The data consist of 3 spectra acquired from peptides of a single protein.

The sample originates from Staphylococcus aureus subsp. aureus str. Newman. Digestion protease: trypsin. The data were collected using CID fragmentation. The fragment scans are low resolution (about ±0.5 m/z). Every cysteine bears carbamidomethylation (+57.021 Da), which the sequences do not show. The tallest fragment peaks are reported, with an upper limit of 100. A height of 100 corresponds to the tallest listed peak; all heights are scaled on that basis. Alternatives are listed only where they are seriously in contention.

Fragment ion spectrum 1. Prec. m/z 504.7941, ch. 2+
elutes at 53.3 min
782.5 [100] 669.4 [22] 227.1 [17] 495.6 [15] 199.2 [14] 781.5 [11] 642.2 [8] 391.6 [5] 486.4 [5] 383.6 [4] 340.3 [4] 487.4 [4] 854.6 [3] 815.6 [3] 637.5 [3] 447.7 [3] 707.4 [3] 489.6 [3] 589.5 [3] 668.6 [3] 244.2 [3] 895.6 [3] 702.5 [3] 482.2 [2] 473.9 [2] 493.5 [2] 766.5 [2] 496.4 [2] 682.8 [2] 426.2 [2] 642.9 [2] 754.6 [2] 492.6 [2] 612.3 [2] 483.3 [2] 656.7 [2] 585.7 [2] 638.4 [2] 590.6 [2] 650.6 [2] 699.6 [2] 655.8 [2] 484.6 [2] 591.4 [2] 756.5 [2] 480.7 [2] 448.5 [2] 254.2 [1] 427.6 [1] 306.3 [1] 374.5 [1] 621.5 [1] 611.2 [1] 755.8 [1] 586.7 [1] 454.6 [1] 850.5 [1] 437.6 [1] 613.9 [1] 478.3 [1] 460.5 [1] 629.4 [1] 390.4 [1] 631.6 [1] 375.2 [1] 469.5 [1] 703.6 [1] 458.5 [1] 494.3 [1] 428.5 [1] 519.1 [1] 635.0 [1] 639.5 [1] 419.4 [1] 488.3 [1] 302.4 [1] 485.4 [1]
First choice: IILGDENVK[Label:13C(6)15N(2)] (prob. 99%)
Peaks accounted for: y6 = 669.4 | y7 = 782.5 | y8 = 895.6 | b2 = 227.1 | b3 = 340.3 | b8 = 854.6 | a2 = 199.2 | parent-H2O++ = 495.6

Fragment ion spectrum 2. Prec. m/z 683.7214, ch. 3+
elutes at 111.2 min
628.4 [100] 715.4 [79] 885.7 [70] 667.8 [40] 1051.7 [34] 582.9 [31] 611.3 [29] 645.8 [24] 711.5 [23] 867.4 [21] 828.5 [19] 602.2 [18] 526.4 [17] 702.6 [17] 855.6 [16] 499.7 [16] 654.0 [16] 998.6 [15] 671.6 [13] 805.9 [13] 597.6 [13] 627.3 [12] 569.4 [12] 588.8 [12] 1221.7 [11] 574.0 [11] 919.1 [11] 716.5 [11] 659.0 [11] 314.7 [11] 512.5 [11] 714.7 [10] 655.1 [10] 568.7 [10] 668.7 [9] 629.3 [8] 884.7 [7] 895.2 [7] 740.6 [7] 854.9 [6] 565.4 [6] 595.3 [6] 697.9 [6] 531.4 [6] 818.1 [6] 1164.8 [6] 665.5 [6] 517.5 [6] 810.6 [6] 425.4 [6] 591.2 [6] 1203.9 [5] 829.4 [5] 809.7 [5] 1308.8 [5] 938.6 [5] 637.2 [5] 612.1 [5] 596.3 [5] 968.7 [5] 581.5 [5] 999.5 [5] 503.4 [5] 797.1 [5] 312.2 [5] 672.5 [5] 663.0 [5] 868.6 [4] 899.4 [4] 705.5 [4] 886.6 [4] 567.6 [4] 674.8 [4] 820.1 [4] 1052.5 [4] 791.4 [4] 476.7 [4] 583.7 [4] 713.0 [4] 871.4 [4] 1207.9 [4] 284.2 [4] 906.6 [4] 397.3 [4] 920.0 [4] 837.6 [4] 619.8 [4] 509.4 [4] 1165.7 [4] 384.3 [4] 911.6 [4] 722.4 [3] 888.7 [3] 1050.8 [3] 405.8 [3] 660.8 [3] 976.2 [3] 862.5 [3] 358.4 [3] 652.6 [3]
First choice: IFK[Label:13C(6)15N(2)]ETIDPVIGLSPFQAR[Label:13C(6)15N(4)] (prob. 99%)
Peaks accounted for: y3 = 384.3 | y4 = 531.4 | y5 = 628.4 | y6 = 715.4 | y7 = 828.5 | y8 = 885.7 | y9 = 998.6 | y9++ = 499.7 | y16++ = 895.2 | y17++ = 968.7 | b3 = 397.3 | b5 = 627.3 | b6 = 740.6 | b7 = 855.6 | b9 = 1051.7 | b10 = 1164.8 | b10++ = 582.9 | b11 = 1221.7 | b12++ = 667.8 | b13++ = 711.5 | b10-H2O++ = 574.0 | b12-H2O++ = 659.0 | b13-H2O++ = 702.6 | y5++ or b5++ = 314.7 | b4 or b9++ = 526.4 | y5 isotope = 629.3 | y6 isotope = 716.5 | y7 isotope = 829.4 | y8 isotope = 886.6 | y9 isotope = 999.5 | b9 isotope = 1052.5 | b10 isotope = 1165.7

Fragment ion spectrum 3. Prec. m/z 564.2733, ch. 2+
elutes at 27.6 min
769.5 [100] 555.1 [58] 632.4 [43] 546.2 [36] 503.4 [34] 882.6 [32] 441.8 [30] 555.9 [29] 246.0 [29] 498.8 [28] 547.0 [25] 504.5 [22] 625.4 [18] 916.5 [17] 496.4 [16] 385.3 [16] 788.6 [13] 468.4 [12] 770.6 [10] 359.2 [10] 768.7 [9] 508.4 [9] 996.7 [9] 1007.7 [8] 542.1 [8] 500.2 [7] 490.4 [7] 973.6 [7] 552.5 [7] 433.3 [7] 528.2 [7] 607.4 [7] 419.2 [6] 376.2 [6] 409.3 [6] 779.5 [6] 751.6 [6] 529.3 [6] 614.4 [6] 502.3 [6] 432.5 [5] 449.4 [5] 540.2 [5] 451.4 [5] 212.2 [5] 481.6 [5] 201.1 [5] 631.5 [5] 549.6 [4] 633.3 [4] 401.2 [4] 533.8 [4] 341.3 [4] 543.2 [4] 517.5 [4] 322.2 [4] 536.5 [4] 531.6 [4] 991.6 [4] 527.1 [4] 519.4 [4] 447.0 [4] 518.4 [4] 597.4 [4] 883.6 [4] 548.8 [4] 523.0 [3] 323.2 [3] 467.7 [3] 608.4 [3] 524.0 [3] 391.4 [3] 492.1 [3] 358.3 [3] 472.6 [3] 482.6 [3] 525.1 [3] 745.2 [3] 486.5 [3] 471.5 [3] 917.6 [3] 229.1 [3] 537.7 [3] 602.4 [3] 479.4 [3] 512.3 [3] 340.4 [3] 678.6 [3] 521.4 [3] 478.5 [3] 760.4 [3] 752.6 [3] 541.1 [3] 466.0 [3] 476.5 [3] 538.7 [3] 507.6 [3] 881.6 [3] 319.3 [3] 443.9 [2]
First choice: MNIHEYQGK[Label:13C(6)15N(2)] (prob. 99%)
Peaks accounted for: y2 = 212.2 | y3 = 340.4 | y4 = 503.4 | y5 = 632.4 | y6 = 769.5 | y6++ = 385.3 | y7 = 882.6 | y7++ = 441.8 | y8 = 996.7 | y8++ = 498.8 | b3 = 359.2 | b4 = 496.4 | b5 = 625.4 | b6 = 788.6 | b7 = 916.5 | b8 = 973.6 | b2-NH3 = 229.1 | b3-H2O = 341.3 | b4-NH3 = 479.4 | b5-H2O = 607.4 | a4 = 468.4 | parent-H2O++ = 555.1 | y5 isotope = 633.3 | y6 isotope = 770.6 | y7 isotope = 883.6 | b7 isotope = 917.6

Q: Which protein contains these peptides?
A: Succinate--CoA ligase [ADP-forming] subunit beta (sucC, A6QGE5).

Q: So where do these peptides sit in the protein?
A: MNIHEYQGK (1-9), IFKETIDPVIGLSPFQAR (144-161), IILGDENVK (304-312).

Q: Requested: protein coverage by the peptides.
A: covered=36; length=388 residues; coverage=9%